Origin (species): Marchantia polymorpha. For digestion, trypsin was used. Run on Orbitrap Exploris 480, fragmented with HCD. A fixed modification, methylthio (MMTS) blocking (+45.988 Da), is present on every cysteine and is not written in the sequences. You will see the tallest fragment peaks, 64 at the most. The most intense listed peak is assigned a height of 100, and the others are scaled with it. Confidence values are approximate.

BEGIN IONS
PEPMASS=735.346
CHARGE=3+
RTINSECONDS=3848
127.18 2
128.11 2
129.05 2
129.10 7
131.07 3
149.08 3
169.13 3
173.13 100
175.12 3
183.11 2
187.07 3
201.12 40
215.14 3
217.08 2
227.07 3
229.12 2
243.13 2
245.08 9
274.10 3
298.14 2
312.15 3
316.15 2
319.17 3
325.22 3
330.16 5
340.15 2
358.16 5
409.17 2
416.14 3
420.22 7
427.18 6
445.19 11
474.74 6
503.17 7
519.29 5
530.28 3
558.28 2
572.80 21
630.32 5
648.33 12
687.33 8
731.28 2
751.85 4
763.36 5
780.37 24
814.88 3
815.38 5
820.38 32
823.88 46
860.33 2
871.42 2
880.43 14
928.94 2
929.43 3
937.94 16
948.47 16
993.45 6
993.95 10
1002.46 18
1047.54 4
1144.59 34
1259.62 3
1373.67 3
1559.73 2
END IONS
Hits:
1) SLEDLSGENDPVKGDEVTSGR 99%
Modified residues: none
Chemical formula: C89H146N26O39
Matched intensity: 94%
Backbone bonds with an ion: 18 of 20
Source protein: Major facilitator superfamily (MFS) profile domain-containing protein (Mp_4g02230, A0AAF6B5G1)
Taxon: Marchantia polymorpha
Precursor neutral mass: 2203.016 Da
Order not shown by the fragments: S1-L2, S19-G20
Peak identities: a2 at 173.13, y16^2 at 823.88, b2 at 201.12, y11 at 1144.59, y8 at 820.38, y15^2 at 780.37, y11^2 at 572.80, y19^2 at 1002.46, y18^2 at 937.94, y9 at 948.47, y17^2 at 880.43, y6 at 648.33, b4 at 445.19, y19-NH3^2 at 993.95, int ED at 245.08, y13^2 at 687.33, y4 at 420.22, y9^2 at 474.74, y19-H2O^2 at 993.45, b4-H2O at 427.18, y16-NH3^2 at 815.38, y12^2 at 630.32, int LED at 358.16, y5 at 519.29, b3 at 330.16, y7 at 763.36, y14^2 at 751.85, y10 at 1047.54, y12 at 1259.62, y3 at 319.17, int GEND at 416.14, int PVK at 325.22, int ED-H2O at 227.07, int SGE at 274.10, y16-H2O^2 at 814.88, b3-H2O at 312.15, y1 at 175.12, int LE-CO at 215.14, a5 at 530.28, y13 at 1373.67, int GE at 187.07, y18-NH3^2 at 929.43, int LED-H2O at 340.15, int DLS at 316.15, int ED-CO at 217.08, y18-H2O^2 at 928.94, b5 at 558.28, b2-H2O at 183.11, y15 at 1559.73, int LE at 243.13, y17-H2O^2 at 871.42, int DLS-H2O at 298.14, int DL at 229.12